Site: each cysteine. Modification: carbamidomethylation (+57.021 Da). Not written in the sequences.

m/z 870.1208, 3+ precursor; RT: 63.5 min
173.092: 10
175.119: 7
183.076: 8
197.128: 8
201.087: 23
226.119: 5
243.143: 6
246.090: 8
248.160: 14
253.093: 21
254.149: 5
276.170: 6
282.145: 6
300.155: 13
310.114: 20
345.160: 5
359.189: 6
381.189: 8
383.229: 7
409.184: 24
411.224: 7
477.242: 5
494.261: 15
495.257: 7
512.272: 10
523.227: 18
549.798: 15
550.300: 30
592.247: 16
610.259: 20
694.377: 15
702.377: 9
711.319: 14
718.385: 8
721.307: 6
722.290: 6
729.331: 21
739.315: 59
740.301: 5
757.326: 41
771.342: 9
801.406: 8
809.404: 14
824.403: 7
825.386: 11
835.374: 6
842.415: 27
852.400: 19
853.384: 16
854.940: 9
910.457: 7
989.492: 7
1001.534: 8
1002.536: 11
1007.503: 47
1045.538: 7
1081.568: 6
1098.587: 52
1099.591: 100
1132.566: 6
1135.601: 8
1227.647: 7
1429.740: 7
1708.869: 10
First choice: EAVMNINKPESLFKPTN(deam)GFLETK [0.90]
Bond coverage: 9 of 22; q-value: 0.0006; Protein match: Vitamin K-dependent protein S (PROS1, A0A6J2CBQ4); Location: 402-424; Organism: Zalophus californianus
Fragment assignments:
- 173.092: a2
- 183.076: b2-H2O
- 201.087: b2
- 248.160: y2
- 282.145: b3-H2O
- 300.155: b3
- 345.160: int(VMN)
- 359.189: y3-H2O
- 694.377: y6
- 702.377: int(PESLFK)
- 809.404: y7
- 854.940: y15 2+
- 910.457: y8
- 989.492: y9-H2O
- 1007.503: y9
- 1135.601: y10
- 1708.869: y15

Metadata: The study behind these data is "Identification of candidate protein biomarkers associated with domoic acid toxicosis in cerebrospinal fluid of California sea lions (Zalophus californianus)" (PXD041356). The sample was obtained from Zalophus californianus. Post-mortem CSF (100 µg protein) lysed in SDS/TEAB, reduced with DTT, alkylated with chloroacetamide, S-Trap trypsin digestion, C18 cleanup; nano-LC C18 65 min gradient on Orbitrap Fusion Lumos, positive mode, DDA with HCD. Sample details: material: cerebrospinal fluid; setting: stranded animals in rehabilitation, collected post-mortem. Digested with trypsin. Spectra from Orbitrap Fusion Lumos.